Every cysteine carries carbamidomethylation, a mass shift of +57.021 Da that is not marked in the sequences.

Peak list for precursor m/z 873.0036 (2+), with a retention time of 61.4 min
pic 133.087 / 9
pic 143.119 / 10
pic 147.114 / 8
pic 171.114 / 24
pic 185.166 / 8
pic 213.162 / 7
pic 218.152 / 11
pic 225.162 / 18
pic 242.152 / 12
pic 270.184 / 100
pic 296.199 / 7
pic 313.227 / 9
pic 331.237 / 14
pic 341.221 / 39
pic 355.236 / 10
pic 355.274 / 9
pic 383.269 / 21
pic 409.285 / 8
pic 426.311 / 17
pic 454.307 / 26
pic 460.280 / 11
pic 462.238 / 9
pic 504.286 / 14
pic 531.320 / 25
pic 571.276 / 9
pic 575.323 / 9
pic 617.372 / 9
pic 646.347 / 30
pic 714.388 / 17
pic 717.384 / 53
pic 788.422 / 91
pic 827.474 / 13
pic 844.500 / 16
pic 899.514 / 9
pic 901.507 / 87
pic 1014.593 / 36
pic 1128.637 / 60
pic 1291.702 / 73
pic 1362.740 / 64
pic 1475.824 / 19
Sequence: GLVIAYNLLAADAELAK
Estimated probability: 0.99
Molecular formula: C80H133N19O24; Calculated monoisotopic mass: 1743.9771 Da; Error: +8.9 ppm; From protein: Protein unc-45 homolog B (UNC45B, Q8IWX7); Position in protein: 868-884; Neutral mass: 1743.993 Da; Order not shown by the fragments: G1-L2
Peak assignments: 270.184 -> b3 | 788.422 -> y8 | 901.507 -> y9 | 1291.702 -> y12 | 1362.740 -> y13 | 1128.637 -> y11 | 717.384 -> y7 | 341.221 -> int(NLL) | 1014.593 -> y10 | 646.347 -> y6 | 454.307 -> b5 | 531.320 -> y5 | 171.114 -> b2 | 383.269 -> b4 | 1475.824 -> y14 | 714.388 -> b7-NH3 | 426.311 -> a5 | 844.500 -> b8 | 504.286 -> int(YNLL) | 331.237 -> y3 | 827.474 -> b8-NH3 | 218.152 -> y2 | 460.280 -> y4 | 143.119 -> a2 | 313.227 -> y3-H2O | 617.372 -> b6 | 355.274 -> a4 | 462.238 -> int(IAYN) | 147.114 -> y1 | 185.166 -> int(LV-CO) | 213.162 -> int(LV)

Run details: The origin of the sample is Homo sapiens. The proteins were cleaved with trypsin. The data were collected using HCD fragmentation.